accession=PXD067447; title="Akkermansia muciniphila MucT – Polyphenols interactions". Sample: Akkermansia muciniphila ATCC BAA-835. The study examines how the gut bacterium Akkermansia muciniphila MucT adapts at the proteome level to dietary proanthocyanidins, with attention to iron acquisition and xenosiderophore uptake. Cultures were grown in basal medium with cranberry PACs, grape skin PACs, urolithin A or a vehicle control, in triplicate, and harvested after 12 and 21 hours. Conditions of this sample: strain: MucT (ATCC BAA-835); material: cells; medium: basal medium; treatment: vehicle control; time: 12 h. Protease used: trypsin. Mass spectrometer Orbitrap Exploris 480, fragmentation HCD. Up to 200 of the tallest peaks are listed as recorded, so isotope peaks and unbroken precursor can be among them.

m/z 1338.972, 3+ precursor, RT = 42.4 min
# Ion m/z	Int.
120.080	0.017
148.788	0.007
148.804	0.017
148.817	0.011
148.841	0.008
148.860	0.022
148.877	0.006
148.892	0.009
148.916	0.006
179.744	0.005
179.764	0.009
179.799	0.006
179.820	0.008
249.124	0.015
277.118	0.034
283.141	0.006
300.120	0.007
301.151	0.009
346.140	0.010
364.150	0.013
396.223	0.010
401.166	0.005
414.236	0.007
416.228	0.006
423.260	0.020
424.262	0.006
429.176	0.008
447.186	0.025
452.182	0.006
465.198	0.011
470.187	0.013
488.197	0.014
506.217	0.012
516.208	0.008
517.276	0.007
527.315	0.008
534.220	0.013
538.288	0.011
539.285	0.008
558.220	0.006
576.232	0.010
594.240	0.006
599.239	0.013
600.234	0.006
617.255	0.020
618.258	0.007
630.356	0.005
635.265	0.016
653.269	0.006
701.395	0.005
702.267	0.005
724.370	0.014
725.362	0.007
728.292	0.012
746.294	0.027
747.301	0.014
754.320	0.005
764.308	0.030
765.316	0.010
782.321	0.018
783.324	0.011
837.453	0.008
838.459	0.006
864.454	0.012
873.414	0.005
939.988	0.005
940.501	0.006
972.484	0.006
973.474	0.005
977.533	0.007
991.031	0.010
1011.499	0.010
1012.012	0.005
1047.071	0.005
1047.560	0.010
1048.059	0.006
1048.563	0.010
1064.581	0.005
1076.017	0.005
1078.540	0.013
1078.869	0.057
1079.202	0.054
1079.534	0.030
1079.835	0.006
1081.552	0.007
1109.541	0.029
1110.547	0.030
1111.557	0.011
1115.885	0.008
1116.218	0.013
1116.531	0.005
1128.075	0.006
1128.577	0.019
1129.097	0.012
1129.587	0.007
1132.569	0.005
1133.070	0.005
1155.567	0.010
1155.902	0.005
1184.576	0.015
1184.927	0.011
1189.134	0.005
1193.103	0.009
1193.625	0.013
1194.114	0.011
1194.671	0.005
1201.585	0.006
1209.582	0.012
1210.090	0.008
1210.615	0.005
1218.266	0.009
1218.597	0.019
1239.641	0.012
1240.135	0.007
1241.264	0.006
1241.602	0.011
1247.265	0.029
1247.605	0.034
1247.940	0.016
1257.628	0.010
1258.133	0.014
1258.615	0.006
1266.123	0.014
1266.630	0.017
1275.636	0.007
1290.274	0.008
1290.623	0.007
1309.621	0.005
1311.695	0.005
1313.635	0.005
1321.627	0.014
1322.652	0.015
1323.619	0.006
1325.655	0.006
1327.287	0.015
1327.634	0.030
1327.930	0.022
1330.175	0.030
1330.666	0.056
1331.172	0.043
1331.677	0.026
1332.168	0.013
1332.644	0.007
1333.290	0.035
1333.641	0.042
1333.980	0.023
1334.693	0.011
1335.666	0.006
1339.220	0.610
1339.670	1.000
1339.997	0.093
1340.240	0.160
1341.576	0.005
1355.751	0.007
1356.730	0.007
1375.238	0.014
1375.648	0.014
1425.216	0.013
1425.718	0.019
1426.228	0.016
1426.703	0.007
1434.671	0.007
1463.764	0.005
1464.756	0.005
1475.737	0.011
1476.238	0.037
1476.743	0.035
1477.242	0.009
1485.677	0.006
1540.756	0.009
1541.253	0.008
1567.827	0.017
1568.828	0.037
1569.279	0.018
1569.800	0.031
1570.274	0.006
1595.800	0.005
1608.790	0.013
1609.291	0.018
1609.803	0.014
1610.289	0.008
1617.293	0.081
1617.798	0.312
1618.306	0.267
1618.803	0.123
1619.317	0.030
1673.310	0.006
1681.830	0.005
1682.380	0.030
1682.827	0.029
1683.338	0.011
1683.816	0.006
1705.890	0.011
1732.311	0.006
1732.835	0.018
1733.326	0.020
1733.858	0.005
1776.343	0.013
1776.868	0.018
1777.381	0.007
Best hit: FESTSTEPGETTSFEEYLTRMKEGQTAIYALTGPSR
Posterior probability: 90%
Modifications: none | Intensity explained: 14% | Bond coverage: 22 of 35 | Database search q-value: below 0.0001 | Source protein: Chaperone protein HtpG (htpG, B2UP42) | Organism: Akkermansia muciniphila | Observed mass: 4013.894 Da | Order not shown by the fragments: F1-E2, P8-E10, T12-F14, L18-T19, R20-K22, G24-T26, G33-R36
Ions assigned: 1617.293 y29++, 1476.238 y26++ M+1, 1333.290 precursor-NH3+++, 1476.743 y26++ M+2, 277.118 b2, 764.308 b7-H2O, 447.186 b4-H2O, 1425.718 y25++ M+1, 1128.577 y20++, 1609.291 y29-NH3++ M+1, 782.321 b7, 120.080 F immonium, 1426.228 y25++ M+2, 635.265 b6-H2O, 1322.652 y23-NH3++, 249.124 a2, 1258.133 y22++ M+1, 1609.803 y29-NH3++ M+2, 534.220 b5-H2O, 1425.216 y25++, 364.150 b3, 1608.790 y29-NH3++, 864.454 y8, 465.198 b4, 1334.693 y13, 1475.737 y26++, 1705.890 y16-NH3, 783.324 b7 M+1, 1048.563 y10, 346.140 b3-H2O, 765.316 b7-H2O M+1, 1257.628 y22++, 1193.103 y21++, 1477.242 y26++ M+3, 517.276 y5, 977.533 y9, 1673.310 y30-NH3++, 416.228 y4, 1732.311 y31++, 653.269 b6, 1463.764 y14, 1464.756 y14 M+1, 1047.071 y19++, 1681.830 y30++, 630.356 y6, 754.320 a7, 939.988 y17++, 701.395 y7
Further peaks fit a co-eluting peptide: AQTIIENCVHPDYKNILWDYLK (2+, m/z 1338.68): 301.151 b3, 414.236 b4, 423.260 y3, 527.315 b5, 538.288 y4, 724.370 y5, 837.453 y6, 873.414 b8, 972.484 b9, 1064.581 y8, 1109.541 b10, 1321.627 b12